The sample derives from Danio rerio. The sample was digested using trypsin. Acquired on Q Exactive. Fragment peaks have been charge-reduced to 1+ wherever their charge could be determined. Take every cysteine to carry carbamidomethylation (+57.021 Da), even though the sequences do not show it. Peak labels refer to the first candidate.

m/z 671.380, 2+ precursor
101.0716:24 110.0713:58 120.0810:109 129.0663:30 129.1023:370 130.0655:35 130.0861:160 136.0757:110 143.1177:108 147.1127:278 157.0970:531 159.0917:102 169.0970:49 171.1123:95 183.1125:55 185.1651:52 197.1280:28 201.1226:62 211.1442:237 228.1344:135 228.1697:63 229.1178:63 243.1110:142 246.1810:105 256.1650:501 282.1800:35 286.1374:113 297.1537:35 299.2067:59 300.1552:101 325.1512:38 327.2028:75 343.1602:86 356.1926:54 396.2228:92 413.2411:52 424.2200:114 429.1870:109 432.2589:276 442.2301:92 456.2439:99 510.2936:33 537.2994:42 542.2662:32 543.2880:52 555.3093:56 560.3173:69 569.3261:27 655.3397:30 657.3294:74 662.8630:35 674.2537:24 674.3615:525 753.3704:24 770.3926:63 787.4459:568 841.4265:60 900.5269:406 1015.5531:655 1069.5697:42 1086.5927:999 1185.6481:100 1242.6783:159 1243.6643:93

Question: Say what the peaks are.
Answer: {"147.1127": "y1+", "246.1810": "y2+", "432.2589": "y3+", "560.3173": "y4+", "674.3615": "y5+", "787.4459": "y6+", "900.5269": "y7+", "1015.5531": "y8+", "1086.5927": "y9+", "1185.6481": "y10+", "1242.6783": "y11+", "157.0970": "b2+", "256.1650": "b3+", "327.2028": "b4+", "442.2301": "b5+", "555.3093": "b6+", "130.0861": "y1-NH3+", "543.2880": "y4-NH3+", "657.3294": "y5-NH3+", "1069.5697": "y9-NH3+", "424.2200": "b5-H2O+", "537.2994": "b6-H2O+", "129.1023": "a2+", "228.1697": "a3+", "299.2067": "a4+", "662.8630": "parent-NH3++", "143.1177": "internal VA-CO", "171.1123": "internal VA", "201.1226": "internal DL-CO", "228.1344": "internal IN", "229.1178": "internal DL", "286.1374": "internal VAD", "300.1552": "internal ADL", "343.1602": "internal GVAD", "356.1926": "internal INQ", "413.2411": "internal ADLI", "429.1870": "internal NQW", "456.2439": "internal DLIN", "101.0716": "Q immonium", "159.0917": "W immonium"}

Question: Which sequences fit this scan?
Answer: VGVADLINQWVK
Probability correct: 99%